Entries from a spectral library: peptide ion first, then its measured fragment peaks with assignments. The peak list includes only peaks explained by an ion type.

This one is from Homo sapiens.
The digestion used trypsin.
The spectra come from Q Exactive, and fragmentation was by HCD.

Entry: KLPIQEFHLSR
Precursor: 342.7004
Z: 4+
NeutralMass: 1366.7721
101.0713 [23.6][immonium Q] 101.1077 [7.9][a1] 102.0554 [6.1][immonium E] 110.0716 [88.8][immonium H]
112.0872 [7.3][immonium R-NH3] 120.0810 [64.0][immonium F] 158.0925 [16.7][y1-NH3] 175.1190 [100.0][y1]
224.1760 [36.1][b2-H2O] 225.1592 [10.3][b2-NH3] 242.1862 [23.5][b2] 245.1246 [8.2][y2-NH3]
256.6504 [79.6][y4++] 262.1509 [59.2][y2] 311.2444 [7.0][a3] 330.1845 [22.2][y5++]
339.2395 [34.5][b3] 375.2348 [83.5][y3] 385.7007 [25.2][y6-H2O++] 394.7061 [6.1][y6++]
435.2987 [5.2][b4-NH3] 449.7303 [29.0][y7-H2O++] 450.2234 [66.8][y7-NH3++] 452.3255 [7.6][b4]
512.2939 [35.3][y4] 659.3627 [17.3][y5]
ID confidence: near certain